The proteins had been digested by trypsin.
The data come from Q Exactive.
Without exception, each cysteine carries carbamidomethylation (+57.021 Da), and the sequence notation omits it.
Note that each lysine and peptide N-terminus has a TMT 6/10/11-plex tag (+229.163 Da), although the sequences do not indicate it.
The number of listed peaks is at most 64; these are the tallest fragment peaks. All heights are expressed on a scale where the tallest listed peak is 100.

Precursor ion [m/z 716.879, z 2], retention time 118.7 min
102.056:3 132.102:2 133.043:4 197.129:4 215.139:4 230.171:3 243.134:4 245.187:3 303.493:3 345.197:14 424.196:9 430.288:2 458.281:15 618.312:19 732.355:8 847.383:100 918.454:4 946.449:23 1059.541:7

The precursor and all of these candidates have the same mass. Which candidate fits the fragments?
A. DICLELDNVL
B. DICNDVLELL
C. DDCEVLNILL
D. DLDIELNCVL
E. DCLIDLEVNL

Option B, DICNDVLELL. Matched b and y ion counts: 4 for A, 9 for B, 3 for C, 3 for D and 3 for E.

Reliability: 99%
Fragment ions:
ion	m/z
y1	132.102
y2	245.187
b1	345.197
b2	458.281
b3	618.312
b4	732.355
b5	847.383
b6	946.449
b7	1059.541
a2	430.288
a6	918.454
internal-LE-CO	215.139
internal-LE	243.134
E immonium	102.056
C(cam) immonium	133.043
intact tag	230.171